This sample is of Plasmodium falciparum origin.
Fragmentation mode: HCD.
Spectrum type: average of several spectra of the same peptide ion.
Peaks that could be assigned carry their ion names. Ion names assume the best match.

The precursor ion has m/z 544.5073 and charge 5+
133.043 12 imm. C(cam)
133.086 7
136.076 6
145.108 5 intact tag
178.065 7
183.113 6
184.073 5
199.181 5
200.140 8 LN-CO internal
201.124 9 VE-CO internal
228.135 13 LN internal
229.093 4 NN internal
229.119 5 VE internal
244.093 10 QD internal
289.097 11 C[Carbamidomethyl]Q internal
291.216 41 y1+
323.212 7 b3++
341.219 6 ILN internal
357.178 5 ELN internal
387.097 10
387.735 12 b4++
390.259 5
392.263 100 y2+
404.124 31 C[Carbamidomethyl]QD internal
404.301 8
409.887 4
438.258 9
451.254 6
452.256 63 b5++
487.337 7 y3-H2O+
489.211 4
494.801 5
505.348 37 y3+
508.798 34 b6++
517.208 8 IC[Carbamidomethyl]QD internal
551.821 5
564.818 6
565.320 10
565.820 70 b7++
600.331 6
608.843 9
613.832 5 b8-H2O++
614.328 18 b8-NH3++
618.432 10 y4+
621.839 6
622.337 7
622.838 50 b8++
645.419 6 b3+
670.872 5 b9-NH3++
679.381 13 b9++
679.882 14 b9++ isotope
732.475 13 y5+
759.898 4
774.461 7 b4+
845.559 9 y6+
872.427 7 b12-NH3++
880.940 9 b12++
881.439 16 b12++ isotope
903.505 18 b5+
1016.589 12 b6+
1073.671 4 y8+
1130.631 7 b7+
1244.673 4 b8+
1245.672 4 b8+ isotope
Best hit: [iTRAQ4plex]-K[iTRAQ4plex]VEEELNNIC[Carbamidomethyl]QDILNLLTK[iTRAQ4plex] 99%
Modifications: an iTRAQ 4-plex tag on the N-terminus, an iTRAQ 4-plex tag on K1, carbamidomethylation on C10 and an iTRAQ 4-plex tag on K19
Formula: C110[13C]9H204N29[15N]3O37S
Backbone bonds with an ion: 15 of 18
Protein match: 14-3-3 protein I (14-3-3I, C0H4V6)
Protein's organism: Plasmodium falciparum